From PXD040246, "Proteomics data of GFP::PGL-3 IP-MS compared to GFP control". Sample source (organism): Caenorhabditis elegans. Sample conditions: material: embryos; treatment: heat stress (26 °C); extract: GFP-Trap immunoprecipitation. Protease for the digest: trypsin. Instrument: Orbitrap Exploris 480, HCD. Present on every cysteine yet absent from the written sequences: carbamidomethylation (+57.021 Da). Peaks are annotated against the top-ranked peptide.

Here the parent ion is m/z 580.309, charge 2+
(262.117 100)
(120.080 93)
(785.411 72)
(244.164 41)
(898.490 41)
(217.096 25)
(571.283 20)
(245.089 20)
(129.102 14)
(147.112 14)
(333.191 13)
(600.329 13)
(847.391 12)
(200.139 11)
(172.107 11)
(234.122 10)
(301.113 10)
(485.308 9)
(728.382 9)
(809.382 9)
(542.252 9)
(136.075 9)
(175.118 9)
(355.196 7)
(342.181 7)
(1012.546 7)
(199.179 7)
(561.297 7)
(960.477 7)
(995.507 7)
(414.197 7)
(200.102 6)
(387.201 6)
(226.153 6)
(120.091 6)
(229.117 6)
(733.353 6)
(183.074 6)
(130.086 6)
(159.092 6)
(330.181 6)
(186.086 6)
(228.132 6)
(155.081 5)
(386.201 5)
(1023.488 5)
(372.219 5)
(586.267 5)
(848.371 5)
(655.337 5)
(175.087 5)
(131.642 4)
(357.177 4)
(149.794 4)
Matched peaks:
* 147.112 = y1 +K
* 244.164 = y2 +P
* 372.219 = y3 +Q
* 485.308 = y4 +I
* 600.329 = y5 +D
* 728.382 = y6 +Q
* 785.411 = y7 +G
* 898.490 = y8 +I
* 1012.546 = y9 +N
* 262.117 = b2 +FN
* 129.102 = y1-H2O
* 130.086 = y1-NH3
* 226.153 = y2-H2O
* 355.196 = y3-NH3
* 245.089 = b2-NH3
* 995.507 = b9-H2O
* 234.122 = a2
* 186.086 = internal GQ
* 200.139 = internal NI-CO
* 228.132 = internal NI
* 229.117 = internal DI
* 301.113 = internal GQD
* 357.177 = internal QDI
* 414.197 = internal IGQD
* 120.080 = imm(F)
Possible sequences:
- FNIGQDIQPK | near certain
Mods: none
Formula: C52H82N14O16
Matched intensity: 70%
Bond coverage: 9 of 9
Protein: Large ribosomal subunit protein eL8 (rpl-7A, Q966C6)
Location: 40-49
Neutral mass: 1158.603 Da
Residues the ladder does not order: none